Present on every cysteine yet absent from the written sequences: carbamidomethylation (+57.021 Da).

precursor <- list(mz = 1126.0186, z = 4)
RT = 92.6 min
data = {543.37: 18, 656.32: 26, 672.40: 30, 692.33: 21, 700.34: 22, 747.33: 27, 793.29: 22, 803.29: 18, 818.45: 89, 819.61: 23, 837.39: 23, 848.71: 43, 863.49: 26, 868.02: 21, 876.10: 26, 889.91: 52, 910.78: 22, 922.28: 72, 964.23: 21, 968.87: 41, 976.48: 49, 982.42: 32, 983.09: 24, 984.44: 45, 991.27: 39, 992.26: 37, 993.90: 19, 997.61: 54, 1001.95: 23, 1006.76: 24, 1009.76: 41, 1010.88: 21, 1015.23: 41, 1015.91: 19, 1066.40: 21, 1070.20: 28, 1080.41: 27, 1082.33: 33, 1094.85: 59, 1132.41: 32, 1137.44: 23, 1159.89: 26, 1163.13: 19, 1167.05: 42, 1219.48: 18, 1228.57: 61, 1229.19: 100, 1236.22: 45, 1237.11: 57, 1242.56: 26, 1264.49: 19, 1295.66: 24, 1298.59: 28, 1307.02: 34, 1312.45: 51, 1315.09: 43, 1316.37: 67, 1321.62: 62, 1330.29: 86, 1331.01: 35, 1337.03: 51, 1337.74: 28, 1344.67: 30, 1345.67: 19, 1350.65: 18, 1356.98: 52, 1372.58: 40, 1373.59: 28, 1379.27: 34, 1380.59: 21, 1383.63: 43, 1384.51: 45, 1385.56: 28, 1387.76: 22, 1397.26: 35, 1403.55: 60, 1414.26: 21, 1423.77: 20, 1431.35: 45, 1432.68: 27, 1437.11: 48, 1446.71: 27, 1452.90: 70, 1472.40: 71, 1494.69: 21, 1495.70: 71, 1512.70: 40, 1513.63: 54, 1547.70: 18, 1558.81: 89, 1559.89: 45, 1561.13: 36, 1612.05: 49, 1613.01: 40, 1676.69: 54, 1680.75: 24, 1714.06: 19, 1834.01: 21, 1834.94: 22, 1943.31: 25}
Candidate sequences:
1. RDTANLFPQTSLTLHM[+15.9949]WPDTEGTFNVECLTTDHYTGGMK | very strong
Formula: C195H294N52O65S3
Monoisotopic mass: 4500.0461 Da
Mass error: -0.2 ppm
Matched intensity: 30%
Bonds covered: 16 of 38
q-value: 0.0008
Protein: Ceruloplasmin (CP, P00450)
Protein positions: 672-710
Labelled peaks:
656.32: y6+
692.33: y12++
793.29: y7+
818.45: b7+
819.61: b7+ 13C
848.71: b15++
863.49: y15++
922.28: b16++
964.23: b25+++
1015.23: b17++
1015.91: y18++
1080.41: y19++
1236.22: b21++
1237.11: y22++ or b32+++
1264.49: b22++
1315.09: b23++
1330.29: y23++
1344.67: b12+
1345.67: b12+ 13C
1383.63: y12+
1384.51: y12+ 13C
1403.55: y24++
1472.40: y25++
1494.69: y13-H2O+
1512.70: y13+
1558.81: b14+

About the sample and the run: Origin (species): Homo sapiens. Sample conditions: material: blood plasma, immunodepleted of 14 abundant proteins. Digestion of the proteins employed trypsin. The measurements used LTQ Orbitrap Elite as the mass spectrometer and CID for fragmentation. Expect fragment mass errors of up to 0.5 m/z.